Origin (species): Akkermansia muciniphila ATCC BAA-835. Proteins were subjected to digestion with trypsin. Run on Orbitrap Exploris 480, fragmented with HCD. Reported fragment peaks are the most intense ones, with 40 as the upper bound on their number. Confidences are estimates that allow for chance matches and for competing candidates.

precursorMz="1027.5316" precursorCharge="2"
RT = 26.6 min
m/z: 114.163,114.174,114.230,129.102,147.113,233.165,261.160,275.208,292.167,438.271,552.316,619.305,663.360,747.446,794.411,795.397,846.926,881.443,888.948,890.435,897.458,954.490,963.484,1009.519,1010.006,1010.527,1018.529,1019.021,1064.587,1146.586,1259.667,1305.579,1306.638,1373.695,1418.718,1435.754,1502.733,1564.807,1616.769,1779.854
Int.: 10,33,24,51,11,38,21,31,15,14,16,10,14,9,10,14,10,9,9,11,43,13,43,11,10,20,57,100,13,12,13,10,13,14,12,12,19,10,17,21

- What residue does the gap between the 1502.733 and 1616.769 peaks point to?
  The two peaks differ by 114.036; this matches asparagine (N), residue mass 114.043.

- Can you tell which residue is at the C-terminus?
  K, that is, lysine.

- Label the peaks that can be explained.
  147.113	y1
275.208	y2
438.271	y3
552.316	y4
795.397	y6
1064.587	y8
1435.754	y11
1564.807	y12
846.926	y13 2+
897.458	y14 2+
261.160	b2
619.305	b5
1146.586	b9
1259.667	b10
1373.695	b11
1502.733	b12
1616.769	b13
1779.854	b14
890.435	b14 2+
954.490	b15 2+
129.102	y1-H2O
1418.718	y11-NH3
888.948	y14-NH3 2+
881.443	b14-H2O 2+
233.165	a2
1018.529	precursor-H2O 2+
1019.021	precursor-NH3 2+
292.167	int(YK)

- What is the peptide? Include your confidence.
  - FITQEEIERINENYKK [near certain]

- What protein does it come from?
  beta-N-acetylhexosaminidase (Amuc_1032, B2UQX3), residues 496 to 511.

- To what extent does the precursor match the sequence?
  +0.3 ppm, based on a calculated m/z of 1027.5313.

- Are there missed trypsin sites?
  2 altogether: after R9 and K15.

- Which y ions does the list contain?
  y1, y2, y3, y4, y6, y8, y11, y12, y13 and y14.